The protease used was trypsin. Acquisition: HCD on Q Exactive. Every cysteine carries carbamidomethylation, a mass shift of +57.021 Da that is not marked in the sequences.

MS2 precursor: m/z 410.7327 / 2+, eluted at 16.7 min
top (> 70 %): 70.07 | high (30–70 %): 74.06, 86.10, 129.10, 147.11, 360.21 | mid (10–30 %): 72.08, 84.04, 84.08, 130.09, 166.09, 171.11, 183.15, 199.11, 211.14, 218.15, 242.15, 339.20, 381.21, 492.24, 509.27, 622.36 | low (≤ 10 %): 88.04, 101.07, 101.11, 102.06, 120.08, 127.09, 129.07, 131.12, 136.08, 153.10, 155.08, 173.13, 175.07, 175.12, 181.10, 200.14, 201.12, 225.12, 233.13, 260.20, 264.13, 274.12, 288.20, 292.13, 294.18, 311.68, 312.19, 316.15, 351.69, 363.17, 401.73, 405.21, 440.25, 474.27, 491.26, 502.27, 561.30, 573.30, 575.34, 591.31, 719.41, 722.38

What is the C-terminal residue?
Lysine, written K.

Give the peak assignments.
70.07 immonium P, 360.21 y6++, 74.06 a1, 86.10 immonium L/I, 129.10 y1-H2O, 147.11 y1, 622.36 y5, 171.11 a2, 183.15 int PL-CO, 84.08 immonium K-NH3, 84.04 immonium Q-NH3, 130.09 y1-NH3, 381.21 y3, 509.27 y4, 339.20 int PLQ, 242.15 int LQ, 199.11 b2, 211.14 int PL, 492.24 y4-NH3, 218.15 y2, 719.41 y6, 136.08 immonium Y, 491.26 y4-H2O, 101.07 immonium Q, 405.21 int LQY, 502.27 int PLQY, 363.17 int QYA, 201.12 y2-NH3, 294.18 b3-H2O, 292.13 int QY, 200.14 y2-H2O, 181.10 b2-H2O, 440.25 b4, 351.69 y6-NH3++, 401.73 parent-H2O++, 573.30 int PLQYA, 312.19 b3, 264.13 int QY-CO, 101.11 immonium K, 311.68 y5++

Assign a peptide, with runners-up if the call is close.
1. TPLQYAK (prob. 99%)

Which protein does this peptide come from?
Proposed homoserine kinase (Cthe_1292, A3DEZ5, Acetivibrio thermocellus), residues 23 to 29.

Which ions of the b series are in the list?
b2, b3 and b4.

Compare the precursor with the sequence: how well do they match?
The computed m/z is 410.7318; the error is therefore +2.2 ppm.